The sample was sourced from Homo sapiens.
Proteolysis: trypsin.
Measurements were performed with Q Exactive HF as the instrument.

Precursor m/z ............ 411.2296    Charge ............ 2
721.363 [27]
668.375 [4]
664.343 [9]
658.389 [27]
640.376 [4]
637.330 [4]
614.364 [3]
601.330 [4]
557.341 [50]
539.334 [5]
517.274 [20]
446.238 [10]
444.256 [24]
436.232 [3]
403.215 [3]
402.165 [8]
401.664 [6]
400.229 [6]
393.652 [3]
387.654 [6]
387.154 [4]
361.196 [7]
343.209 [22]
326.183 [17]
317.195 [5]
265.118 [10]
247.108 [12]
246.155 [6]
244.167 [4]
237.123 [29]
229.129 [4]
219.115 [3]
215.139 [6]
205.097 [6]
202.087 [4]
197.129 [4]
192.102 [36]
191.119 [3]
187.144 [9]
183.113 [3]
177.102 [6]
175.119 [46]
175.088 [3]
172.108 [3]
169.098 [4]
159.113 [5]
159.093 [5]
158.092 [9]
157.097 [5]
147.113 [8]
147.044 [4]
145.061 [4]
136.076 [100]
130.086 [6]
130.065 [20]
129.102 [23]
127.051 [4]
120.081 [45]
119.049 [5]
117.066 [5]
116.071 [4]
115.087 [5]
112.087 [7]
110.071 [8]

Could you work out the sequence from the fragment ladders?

Precursor (2+) at m/z 411.2296: neutral mass 820.445 Da.

y series from the C-terminal end, starting value H2O + H+ (19.018):
y1 175.119: +156.101 = R
y2 246.155: +71.036 = A
y3 343.209: +97.054 = P
y4 444.256: +101.047 = T
y5 557.341: +113.085 = L/I
y6 658.389: +101.048 = T
The gap from the last y ion to the whole peptide (MH+) is 163.06, which corresponds to Y

This spectrum was matched to YTLTPAR, which has a computed mass of 820.444 Da. The ladders do not distinguish L from I.

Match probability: 99%
Fragment assignments: 112.087 -> immonium R-NH3, 136.076 -> immonium Y, 158.092 -> y1-NH3, 169.098 -> int PA, 175.119 -> y1, 187.144 -> int TL-CO, 197.129 -> int TL-H2O, 215.139 -> int TL, 229.129 -> y2-NH3, 237.123 -> a2, 246.155 -> y2, 247.108 -> b2-H2O, 265.118 -> b2, 326.183 -> y3-NH3, 343.209 -> y3, 444.256 -> y4, 539.334 -> y5-H2O, 557.341 -> y5, 640.376 -> y6-H2O, 658.389 -> y6